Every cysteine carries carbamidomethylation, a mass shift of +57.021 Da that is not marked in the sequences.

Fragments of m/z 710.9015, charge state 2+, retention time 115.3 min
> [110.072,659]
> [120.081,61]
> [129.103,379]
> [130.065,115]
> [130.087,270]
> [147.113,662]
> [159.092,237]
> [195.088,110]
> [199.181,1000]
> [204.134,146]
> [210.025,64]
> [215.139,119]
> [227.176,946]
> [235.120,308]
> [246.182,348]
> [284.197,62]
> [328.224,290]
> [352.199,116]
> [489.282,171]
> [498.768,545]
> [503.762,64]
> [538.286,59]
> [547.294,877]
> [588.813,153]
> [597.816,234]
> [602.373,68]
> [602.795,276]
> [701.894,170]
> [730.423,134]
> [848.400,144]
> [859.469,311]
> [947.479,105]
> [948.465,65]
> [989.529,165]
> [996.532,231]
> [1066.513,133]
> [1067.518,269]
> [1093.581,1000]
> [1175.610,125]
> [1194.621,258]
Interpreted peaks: imm H = 110.072, y1-H2O = 129.103, y1-NH3 = 130.087, y1 = 147.113, imm W = 159.092, a2 = 199.181, internal LT = 215.139, b2 = 227.176, internal PH = 235.120, y2 = 246.182, b3 = 328.224, y4 = 489.282, y8^2 = 498.768, y9-H2O^2 = 538.286, y9^2 = 547.294, y10-H2O^2 = 588.813, y10^2 = 597.816, y5 = 602.373, precursor-H2O^2 = 701.894, y6 = 730.423, y7 = 859.469, y8 = 996.532, y9 = 1093.581, y10 = 1194.621
Candidate: ILTPHEQIGWVK
Est. probability: 0.99
Share of listed intensity explained: 82%
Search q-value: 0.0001
Neutral mass: 1419.788 Da
Order not shown by the fragments: G9-W10

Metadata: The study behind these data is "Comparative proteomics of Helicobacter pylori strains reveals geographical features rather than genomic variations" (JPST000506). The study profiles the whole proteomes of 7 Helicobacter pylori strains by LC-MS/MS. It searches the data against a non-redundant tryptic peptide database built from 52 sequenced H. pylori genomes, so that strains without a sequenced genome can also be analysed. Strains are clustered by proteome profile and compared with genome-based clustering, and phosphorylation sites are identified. Conditions of this sample: organism: Helicobacter pylori. The digest was prepared with trypsin.